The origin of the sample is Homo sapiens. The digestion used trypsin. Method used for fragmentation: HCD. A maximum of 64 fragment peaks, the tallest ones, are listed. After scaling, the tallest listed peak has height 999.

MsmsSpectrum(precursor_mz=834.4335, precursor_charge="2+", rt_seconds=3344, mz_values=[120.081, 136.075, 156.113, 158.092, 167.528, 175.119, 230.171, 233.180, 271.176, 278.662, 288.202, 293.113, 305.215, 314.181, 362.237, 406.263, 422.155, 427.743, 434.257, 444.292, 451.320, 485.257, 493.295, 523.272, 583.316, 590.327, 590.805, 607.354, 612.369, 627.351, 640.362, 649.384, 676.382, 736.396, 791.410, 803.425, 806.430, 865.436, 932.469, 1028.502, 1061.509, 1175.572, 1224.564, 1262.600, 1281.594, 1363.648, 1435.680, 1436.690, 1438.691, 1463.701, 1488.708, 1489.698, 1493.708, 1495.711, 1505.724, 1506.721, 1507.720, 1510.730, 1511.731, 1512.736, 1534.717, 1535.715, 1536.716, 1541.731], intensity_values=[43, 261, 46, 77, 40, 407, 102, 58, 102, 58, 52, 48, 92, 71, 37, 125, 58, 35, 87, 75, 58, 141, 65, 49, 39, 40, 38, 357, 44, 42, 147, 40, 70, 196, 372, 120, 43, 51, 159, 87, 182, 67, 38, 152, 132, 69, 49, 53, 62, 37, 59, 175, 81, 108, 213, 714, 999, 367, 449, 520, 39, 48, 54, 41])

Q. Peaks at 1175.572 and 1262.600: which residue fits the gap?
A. gap=87.028; residue=serine (S); residue mass=87.032

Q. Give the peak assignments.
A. y1+ +R at 175.119, y2+ +I at 288.202, y4+ +GV at 444.292, y5+ +Y at 607.354, y6+ +E at 736.396, y7+ +E at 865.436, y8+ +Y at 1028.502, y9+ +F at 1175.572, y10+ +S at 1262.600, b1+ +(tmtpro)-T at 406.263, b2+ +S at 493.295, b3+ +F at 640.362, b4+ +Y at 803.425, b5+ +E at 932.469, b6+ +E at 1061.509, b7+ +Y at 1224.564, b8+ +G at 1281.594, y1-NH3+ at 158.092, y2-NH3+ at 271.176, y5-NH3+ at 590.327, a3+ at 612.369, int. YEE at 422.155, immonium F at 120.081, immonium Y at 136.075, cleaved tag at 305.215

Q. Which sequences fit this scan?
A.
#1 (tmtpro)-TSFYEEYGVIR (high, 99%)

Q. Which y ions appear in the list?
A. y1, y2, y4, y5, y6, y7, y8, y9 and y10.